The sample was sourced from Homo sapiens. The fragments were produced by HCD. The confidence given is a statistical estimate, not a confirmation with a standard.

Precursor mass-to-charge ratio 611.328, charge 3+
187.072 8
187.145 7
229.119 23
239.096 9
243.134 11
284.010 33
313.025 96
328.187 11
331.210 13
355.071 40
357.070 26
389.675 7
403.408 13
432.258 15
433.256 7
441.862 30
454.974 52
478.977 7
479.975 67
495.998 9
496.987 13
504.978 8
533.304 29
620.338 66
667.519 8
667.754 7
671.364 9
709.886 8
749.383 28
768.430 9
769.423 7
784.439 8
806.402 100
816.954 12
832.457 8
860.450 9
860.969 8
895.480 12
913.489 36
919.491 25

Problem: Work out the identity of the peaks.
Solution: 331.210: y3, 432.258: y4, 533.304: y5, 620.338: y6, 749.383: y7, 806.402: y8, 919.491: y9, 229.119: b2, 328.187: b3, 671.364: b6, 913.489: b8, 895.480: b8-H2O, 187.072: GE internal, 243.134: EL internal

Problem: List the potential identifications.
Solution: IDVLTELELGESTTGVR
Chance of being right: 0.99

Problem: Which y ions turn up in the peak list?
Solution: y3, y4, y5, y6, y7, y8 and y9.

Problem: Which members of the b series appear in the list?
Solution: b2, b3, b6 and b8.

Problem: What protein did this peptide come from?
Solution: Protein kinase C-binding protein NELL2 (NELL2, Q99435), residues 30 to 46.

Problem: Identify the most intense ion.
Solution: m/z 806.402: y8, the last 8 residues (GESTTGVR), charge 1+.